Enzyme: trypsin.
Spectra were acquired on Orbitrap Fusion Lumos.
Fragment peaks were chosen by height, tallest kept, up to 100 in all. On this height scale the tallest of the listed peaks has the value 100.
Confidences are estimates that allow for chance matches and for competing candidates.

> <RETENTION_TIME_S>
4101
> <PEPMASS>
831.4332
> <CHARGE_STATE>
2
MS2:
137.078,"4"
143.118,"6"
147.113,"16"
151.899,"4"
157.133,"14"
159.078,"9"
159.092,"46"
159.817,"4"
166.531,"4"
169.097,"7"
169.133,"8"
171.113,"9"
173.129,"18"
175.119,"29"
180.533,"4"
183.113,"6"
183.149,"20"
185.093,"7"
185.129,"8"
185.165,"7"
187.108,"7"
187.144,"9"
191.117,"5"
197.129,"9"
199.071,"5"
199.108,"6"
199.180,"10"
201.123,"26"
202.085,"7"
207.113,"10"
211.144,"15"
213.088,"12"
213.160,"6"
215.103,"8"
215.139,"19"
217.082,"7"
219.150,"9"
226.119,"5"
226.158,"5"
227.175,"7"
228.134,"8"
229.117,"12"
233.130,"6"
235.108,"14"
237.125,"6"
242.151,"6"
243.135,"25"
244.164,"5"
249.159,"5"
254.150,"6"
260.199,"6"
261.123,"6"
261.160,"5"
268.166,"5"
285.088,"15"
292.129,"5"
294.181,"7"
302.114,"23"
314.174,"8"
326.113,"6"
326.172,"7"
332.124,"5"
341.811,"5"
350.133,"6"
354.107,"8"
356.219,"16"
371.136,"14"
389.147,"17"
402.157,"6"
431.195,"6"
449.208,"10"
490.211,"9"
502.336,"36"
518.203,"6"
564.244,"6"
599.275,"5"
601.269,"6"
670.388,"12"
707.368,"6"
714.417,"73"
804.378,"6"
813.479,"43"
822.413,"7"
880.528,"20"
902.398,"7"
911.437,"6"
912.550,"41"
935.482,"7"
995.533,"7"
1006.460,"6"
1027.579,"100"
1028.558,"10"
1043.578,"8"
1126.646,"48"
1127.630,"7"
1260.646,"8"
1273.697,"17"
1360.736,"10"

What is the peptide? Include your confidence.
WDSFVDVVPDLITR - firm

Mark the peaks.
imm. W = 159.092, int(VP-28) = 169.133, y1 = 175.119, int(PD-28) = 185.093, int(VD-28) = 187.108, int(IT-28) = 187.144, int(VP) = 197.129, int(LI-28) = 199.180, int(DL-28) = 201.123, int(SF-28) = 207.113, int(PD) = 213.088, int(VD) = 215.103, int(IT) = 215.139, int(LI) = 227.175, int(DL) = 229.117, int(SF) = 235.108, b2 = 302.114, int(VDV) = 314.174, int(PDL) = 326.172, int(DSF-18) = 332.124, int(DSF) = 350.133, b3-18 = 371.136, b3 = 389.147, y4 = 502.336, b4-18 = 518.203, y6 = 714.417, y7 = 813.479, precursor-18^2+ = 822.413, y8 = 912.550, y9 = 1027.579, y10 = 1126.646, y11 = 1273.697, y12 = 1360.736